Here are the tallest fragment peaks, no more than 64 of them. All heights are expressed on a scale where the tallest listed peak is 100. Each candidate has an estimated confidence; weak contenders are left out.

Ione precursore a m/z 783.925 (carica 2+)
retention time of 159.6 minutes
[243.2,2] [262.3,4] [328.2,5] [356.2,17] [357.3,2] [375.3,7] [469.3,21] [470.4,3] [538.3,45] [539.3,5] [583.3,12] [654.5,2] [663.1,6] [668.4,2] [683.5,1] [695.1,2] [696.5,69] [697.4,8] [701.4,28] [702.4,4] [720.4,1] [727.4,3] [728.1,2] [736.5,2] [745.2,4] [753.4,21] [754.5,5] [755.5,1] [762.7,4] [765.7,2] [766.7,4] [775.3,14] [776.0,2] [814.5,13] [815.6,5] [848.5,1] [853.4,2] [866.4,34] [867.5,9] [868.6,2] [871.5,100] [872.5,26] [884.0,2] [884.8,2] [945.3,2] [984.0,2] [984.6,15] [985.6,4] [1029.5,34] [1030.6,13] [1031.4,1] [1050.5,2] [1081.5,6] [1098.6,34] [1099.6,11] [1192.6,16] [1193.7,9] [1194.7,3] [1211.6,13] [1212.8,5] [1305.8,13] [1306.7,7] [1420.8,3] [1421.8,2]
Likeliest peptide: (+42.01)-AEILNLGIYYLDK
Confidence: 50%
Also possible: (+42.01)-AEILNLGLYYLDK (confidence 50%)
Measured neutral mass: 1565.835 Da
Ions assigned, taking the likeliest candidate:
871.5 → y7
696.5 → b6
538.3 → y4
866.4 → b8
1029.5 → b9
1098.6 → y9
701.4 → y5
872.5 → y7 M+1
469.3 → b4
753.4 → b7
356.2 → b3
1192.6 → b10
984.6 → y8
775.3 → parent-H2O^2+
1030.6 → b9 M+1
814.5 → y6
1305.8 → b11
1211.6 → y10
583.3 → b5
1099.6 → y9 M+1
867.5 → b8 M+1
697.4 → b6 M+1
375.3 → y3
663.1 → y11^2+
1081.5 → y9-NH3
754.5 → b7 M+1
1212.8 → y10 M+1
815.6 → y6 M+1
539.3 → y4 M+1
328.2 → a3
985.6 → y8 M+1
702.4 → y5 M+1
262.3 → y2
1420.8 → b12
470.4 → b4 M+1
727.4 → y12^2+
1421.8 → b12 M+1
853.4 → y7-H2O
848.5 → b8-H2O

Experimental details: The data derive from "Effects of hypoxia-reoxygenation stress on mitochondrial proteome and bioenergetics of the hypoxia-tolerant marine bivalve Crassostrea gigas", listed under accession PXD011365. Species: Magallana gigas. Sample details: material: gill mitochondria; extract: phosphoprotein-enriched mitochondrial proteins. Protease used: trypsin. The fragmentation method was CID. The fragment scans are low resolution (about ±0.5 m/z).